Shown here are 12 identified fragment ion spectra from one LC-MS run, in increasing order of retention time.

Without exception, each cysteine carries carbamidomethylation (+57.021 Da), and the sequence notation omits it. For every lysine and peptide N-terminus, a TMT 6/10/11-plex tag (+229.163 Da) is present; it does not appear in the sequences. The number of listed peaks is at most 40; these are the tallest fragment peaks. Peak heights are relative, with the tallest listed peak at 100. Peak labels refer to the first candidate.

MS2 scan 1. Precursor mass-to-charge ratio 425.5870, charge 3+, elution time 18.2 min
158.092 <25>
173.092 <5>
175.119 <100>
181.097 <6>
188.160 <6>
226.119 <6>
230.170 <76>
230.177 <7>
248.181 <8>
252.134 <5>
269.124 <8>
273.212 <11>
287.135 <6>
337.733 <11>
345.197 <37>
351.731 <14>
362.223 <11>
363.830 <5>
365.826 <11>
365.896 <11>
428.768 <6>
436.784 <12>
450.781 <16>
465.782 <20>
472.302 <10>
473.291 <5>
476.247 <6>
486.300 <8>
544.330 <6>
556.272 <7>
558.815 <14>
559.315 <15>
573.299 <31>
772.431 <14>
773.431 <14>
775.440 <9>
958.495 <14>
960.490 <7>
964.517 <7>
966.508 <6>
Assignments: y1 175.119, y4 476.247, y5 573.299, y6++ 465.782, b1 345.197, b2++ 351.731, b4++ 450.781, b5++ 486.300, y1-NH3 158.092, y2-NH3 287.135, y5-NH3 556.272, int(TA) 173.092, intact tag 230.170
Peptide matches:
  DKPTAER (confidence 0.99)

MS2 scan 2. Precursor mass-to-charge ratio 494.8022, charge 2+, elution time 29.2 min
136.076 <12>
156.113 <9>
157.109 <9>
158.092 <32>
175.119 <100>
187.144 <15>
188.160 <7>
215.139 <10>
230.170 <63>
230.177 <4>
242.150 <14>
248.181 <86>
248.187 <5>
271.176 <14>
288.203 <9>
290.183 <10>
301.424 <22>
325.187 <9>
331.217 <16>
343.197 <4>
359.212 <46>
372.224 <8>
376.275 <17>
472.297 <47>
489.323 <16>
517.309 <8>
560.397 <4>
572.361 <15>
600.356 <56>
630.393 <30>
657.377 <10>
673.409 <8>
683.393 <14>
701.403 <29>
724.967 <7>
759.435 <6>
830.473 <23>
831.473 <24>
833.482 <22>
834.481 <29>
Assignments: y1 175.119, y2 288.203, y5 517.309, y6 630.393, b1 359.212, b2 472.297, b4 600.356, b5 701.403, y1-H2O 157.109, y1-NH3 158.092, y2-NH3 271.176, y3-NH3 372.224, b5-H2O 683.393, a1 331.217, a4 572.361, a5 673.409, int(TL-CO) 187.144, int(TL) 215.139, int(LAG) 242.150, int(LAGT) 343.197, intact tag 230.170
Peptide matches:
  ELAGTLR (confidence 0.98)

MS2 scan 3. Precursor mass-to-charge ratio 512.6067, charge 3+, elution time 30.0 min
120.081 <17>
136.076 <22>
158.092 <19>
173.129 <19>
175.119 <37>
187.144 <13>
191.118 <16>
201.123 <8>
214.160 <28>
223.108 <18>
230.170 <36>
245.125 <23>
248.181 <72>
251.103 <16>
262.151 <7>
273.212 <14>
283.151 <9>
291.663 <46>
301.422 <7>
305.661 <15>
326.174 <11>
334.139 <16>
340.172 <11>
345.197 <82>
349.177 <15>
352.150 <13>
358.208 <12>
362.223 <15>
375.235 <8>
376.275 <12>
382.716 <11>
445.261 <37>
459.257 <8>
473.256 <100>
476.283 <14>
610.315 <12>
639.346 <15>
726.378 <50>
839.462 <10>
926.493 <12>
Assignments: y1 175.119, y2 262.151, y3 375.235, y4 476.283, y5 639.346, y6 726.378, y7 839.462, y8 926.493, b1 345.197, b2 473.256, b3 610.315, b3++ 305.661, b4++ 349.177, y1-NH3 158.092, y2-NH3 245.125, y3-NH3 358.208, y4-NH3 459.257, b4-H2O++ 340.172, a2 445.261, int(SI-CO) 173.129, int(SI) 201.123, int(SY-CO) 223.108, int(SY) 251.103, int(SYT-H2O) 334.139, int(SYT) 352.150, imm(Y) 136.076, intact tag 230.170
Peptide matches:
  DQHSISYTLSR (confidence 0.99)

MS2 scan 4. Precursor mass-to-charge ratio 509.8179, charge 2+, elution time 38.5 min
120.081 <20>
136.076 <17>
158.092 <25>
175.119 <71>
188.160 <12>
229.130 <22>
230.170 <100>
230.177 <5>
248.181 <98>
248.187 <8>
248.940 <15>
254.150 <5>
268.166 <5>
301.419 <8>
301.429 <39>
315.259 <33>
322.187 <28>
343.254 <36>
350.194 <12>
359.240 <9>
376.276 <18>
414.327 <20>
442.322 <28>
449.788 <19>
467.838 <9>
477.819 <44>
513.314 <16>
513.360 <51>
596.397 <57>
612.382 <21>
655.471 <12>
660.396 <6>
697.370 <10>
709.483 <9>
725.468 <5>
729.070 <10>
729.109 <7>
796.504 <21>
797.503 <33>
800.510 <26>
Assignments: y1 175.119, y3 359.240, b1 343.254, b2 442.322, b3 513.360, b4 660.396, y1-NH3 158.092, y2-NH3 229.130, y5-CH4SO 513.314, y6-CH4SO 612.382, b4-CH4SO 596.397, b5-CH4SO 709.483, a1 315.259, a2 414.327, parent-CH4SO++ 477.819, intact tag 230.170
Peptide matches:
  IVAM(ox)IAR (confidence 0.95)

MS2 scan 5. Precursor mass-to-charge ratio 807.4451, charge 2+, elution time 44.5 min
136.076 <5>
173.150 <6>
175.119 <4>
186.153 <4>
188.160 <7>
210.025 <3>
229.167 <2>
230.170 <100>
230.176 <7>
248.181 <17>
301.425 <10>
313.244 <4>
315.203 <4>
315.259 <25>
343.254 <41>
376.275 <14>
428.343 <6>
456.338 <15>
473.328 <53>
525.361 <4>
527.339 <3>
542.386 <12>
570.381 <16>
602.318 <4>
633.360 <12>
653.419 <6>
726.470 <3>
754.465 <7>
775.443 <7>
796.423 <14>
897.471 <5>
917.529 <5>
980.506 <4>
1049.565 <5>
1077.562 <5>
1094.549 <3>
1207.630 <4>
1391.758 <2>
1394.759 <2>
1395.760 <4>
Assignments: y1 376.275, y2 473.328, y3 633.360, y4 796.423, y5 897.471, b1 343.254, b2 456.338, b3 570.381, y6-CH4SO 980.506, y7-CH4SO 1094.549, y8-CH4SO 1207.630, b4-CH4SO 653.419, b5-CH4SO 754.465, b6-CH4SO 917.529, b7-CH4SO 1077.562, a1 315.259, a2 428.343, a3 542.386, parent-CH4SO++ 775.443, imm(Y) 136.076, intact tag 230.170
Peptide matches:
  LINM(ox)TYCPK (confidence 0.99)

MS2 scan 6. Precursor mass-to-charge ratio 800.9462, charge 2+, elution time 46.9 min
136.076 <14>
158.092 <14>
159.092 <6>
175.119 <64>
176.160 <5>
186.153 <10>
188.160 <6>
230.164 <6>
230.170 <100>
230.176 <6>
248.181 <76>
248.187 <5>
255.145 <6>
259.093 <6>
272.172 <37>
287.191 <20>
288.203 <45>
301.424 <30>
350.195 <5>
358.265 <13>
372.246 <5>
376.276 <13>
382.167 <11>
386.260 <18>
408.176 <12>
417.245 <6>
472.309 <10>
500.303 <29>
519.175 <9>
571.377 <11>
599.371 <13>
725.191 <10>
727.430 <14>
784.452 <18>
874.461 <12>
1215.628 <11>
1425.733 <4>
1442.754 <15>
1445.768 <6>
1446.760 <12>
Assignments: y1 175.119, y2 288.203, y3 417.245, y8 874.461, y11 1215.628, b1 287.191, b2 386.260, b3 500.303, b4 599.371, b5 727.430, b6 784.452, y1-NH3 158.092, a2 358.265, a3 472.309, a4 571.377, int(EE) 259.093, intact tag 230.170
Peptide matches:
  GVNVQGLSAEEIR (confidence 0.99)

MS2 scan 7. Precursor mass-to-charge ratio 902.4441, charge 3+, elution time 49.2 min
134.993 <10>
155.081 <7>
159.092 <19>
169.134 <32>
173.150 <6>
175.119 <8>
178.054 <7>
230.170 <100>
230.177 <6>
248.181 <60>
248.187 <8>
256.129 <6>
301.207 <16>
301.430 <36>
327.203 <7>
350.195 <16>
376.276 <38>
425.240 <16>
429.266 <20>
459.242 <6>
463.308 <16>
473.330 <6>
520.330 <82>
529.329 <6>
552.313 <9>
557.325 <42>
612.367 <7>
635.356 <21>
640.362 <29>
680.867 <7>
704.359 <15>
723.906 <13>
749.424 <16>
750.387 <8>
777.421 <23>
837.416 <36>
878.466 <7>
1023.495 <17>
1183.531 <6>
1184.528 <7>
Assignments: y1 376.276, y2 463.308, y3 520.330, y4 635.356, y5 750.387, y6 837.416, y7 1023.495, y8 1183.531, b1 301.207, b2 429.266, b3 557.325, b4 704.359, b4-CH4SO 640.362, b5-CH4SO 777.421, b6-CH4SO 878.466, a3 529.329, int(GP) 155.081, int(TGP) 256.129, int(PVLD) 425.240, imm(W) 159.092, intact tag 230.170, y8 M+1 1184.528
Peptide matches:
  AQQM(ox)HTGPVLDVCWSDDGSK (confidence 0.99)

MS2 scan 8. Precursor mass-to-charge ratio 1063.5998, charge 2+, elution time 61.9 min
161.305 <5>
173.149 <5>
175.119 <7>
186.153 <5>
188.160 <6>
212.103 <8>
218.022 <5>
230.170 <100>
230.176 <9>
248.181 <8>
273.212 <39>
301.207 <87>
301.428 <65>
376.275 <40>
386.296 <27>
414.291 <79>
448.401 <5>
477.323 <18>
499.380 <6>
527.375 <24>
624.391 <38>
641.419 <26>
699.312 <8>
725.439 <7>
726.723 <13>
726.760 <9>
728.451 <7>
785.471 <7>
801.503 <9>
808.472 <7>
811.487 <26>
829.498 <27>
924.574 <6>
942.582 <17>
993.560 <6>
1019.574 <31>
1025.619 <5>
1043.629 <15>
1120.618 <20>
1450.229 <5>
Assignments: y1 376.275, y2 477.323, y3 624.391, y4 725.439, b1 301.207, b2 414.291, b3 527.375, b4 641.419, b5 728.451, b6 829.498, b7 942.582, b8 1043.629, y5-CH4SO 808.472, y7-CH4SO 1019.574, y8-CH4SO 1120.618, b6-H2O 811.487, b7-H2O 924.574, b8-H2O 1025.619, a1 273.212, a2 386.296, a3 499.380, a6 801.503, int(PN) 212.103, intact tag 230.170
Peptide matches:
  AIINSTITPNM(ox)TFTK (confidence 0.99)

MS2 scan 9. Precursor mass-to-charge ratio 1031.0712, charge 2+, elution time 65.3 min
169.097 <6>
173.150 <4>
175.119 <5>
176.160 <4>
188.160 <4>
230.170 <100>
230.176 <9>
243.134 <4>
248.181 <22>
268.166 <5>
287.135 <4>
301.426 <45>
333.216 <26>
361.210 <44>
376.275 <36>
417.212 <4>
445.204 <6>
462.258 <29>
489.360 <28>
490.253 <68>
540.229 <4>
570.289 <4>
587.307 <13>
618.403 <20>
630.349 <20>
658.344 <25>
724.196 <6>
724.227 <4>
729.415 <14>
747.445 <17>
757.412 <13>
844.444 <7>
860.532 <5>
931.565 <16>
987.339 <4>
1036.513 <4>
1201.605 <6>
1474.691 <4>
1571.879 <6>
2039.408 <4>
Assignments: y1 376.275, y2 489.360, y3 618.403, y4 747.445, y5 860.532, y6 931.565, y13 1571.879, b1 361.210, b2 490.253, b3 587.307, b4 658.344, b5 757.412, b6 844.444, b10 1201.605, a1 333.216, a2 462.258, a4 630.349, a5 729.415, int(PA) 169.097, int(IE) 243.134, int(PAV) 268.166, int(SQA) 287.135, int(PAVSSQ) 570.289, intact tag 230.170
Peptide matches:
  MEPAVSSQAAIEELK (confidence 0.99)

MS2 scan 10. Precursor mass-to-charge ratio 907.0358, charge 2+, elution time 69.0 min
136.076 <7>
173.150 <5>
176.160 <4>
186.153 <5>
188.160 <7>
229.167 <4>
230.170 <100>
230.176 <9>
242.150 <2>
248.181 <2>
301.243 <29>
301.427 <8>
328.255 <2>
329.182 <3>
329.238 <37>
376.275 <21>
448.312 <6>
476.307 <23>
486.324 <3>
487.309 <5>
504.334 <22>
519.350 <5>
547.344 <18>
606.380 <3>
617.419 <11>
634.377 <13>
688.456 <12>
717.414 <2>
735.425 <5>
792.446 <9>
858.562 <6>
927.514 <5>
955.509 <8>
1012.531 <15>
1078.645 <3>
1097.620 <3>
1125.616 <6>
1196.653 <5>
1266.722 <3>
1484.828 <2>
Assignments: y1 376.275, y2 504.334, y3 617.419, y4 688.456, y6 858.562, y8 1078.645, y10 1266.722, y12 1484.828, b1 329.238, b2 476.307, b3 547.344, b4 634.377, b5 735.425, b6 792.446, b7 955.509, b8 1012.531, b9 1125.616, b10 1196.653, y2-H2O 486.324, y2-NH3 487.309, b5-H2O 717.414, a1 301.243, a2 448.312, a3 519.350, a4 606.380, a7 927.514, a9 1097.620, int(IQ) 242.150, imm(Y) 136.076, intact tag 230.170
Peptide matches:
  VFASTGYGIAIQK (confidence 0.99)

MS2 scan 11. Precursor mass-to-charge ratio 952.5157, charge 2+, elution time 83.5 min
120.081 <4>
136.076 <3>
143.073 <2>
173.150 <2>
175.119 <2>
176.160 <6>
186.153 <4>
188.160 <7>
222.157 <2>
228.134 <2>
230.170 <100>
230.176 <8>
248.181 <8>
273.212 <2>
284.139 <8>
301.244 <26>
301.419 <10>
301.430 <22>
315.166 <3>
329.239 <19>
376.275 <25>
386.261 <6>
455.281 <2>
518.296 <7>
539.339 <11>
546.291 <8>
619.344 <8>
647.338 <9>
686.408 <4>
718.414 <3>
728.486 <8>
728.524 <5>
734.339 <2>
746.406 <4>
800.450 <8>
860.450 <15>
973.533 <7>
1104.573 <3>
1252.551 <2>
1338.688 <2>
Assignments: y1 376.275, y2 539.339, y3 686.408, y4 800.450, b1 329.239, b2 386.261, b3 546.291, b4 647.338, b5 746.406, b6 860.450, b7 973.533, b8 1104.573, a1 301.244, a3 518.296, a4 619.344, a5 718.414, int(NL) 228.134, int(TVN) 315.166, imm(F) 120.081, imm(Y) 136.076, intact tag 230.170
Peptide matches:
  VGCTVNLMNFYK (confidence 0.99)

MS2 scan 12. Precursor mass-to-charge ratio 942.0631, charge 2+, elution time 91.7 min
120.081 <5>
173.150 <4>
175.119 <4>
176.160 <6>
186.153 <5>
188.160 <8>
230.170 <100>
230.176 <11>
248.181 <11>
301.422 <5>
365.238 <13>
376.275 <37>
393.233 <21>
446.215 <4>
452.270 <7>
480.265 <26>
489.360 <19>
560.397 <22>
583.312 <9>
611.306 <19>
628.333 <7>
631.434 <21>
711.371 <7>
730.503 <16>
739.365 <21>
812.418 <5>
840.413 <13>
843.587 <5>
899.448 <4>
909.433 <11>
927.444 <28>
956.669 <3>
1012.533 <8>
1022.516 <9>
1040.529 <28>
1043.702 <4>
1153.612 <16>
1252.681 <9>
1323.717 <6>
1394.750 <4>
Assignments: y1 376.275, y2 489.360, y3 560.397, y4 631.434, y5 730.503, y6 843.587, y7 956.669, y8 1043.702, b1 393.233, b2 480.265, b3 611.306, b4 739.365, b5 840.413, b6 927.444, b7 1040.529, b8 1153.612, b9 1252.681, b10 1323.717, b11 1394.750, b6-H2O 909.433, b7-H2O 1022.516, a1 365.238, a2 452.270, a3 583.312, a4 711.371, a5 812.418, a6 899.448, a7 1012.533, intact tag 230.170
Peptide matches:
  YSMQTSLIVAALK (confidence 0.99)

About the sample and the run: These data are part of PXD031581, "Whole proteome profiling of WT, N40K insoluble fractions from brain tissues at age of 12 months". The sample comes from Mus musculus. Experimental condition: run type: fraction series; material: hippocampus; time: 12 months of age; extract: RIPA-insoluble fraction (8 M urea, 2% SDS); tmt mix: wild type and N40K transgenic; fraction: 36. Digested with trypsin. Fragmentation by HCD; spectra measured on Q Exactive HF.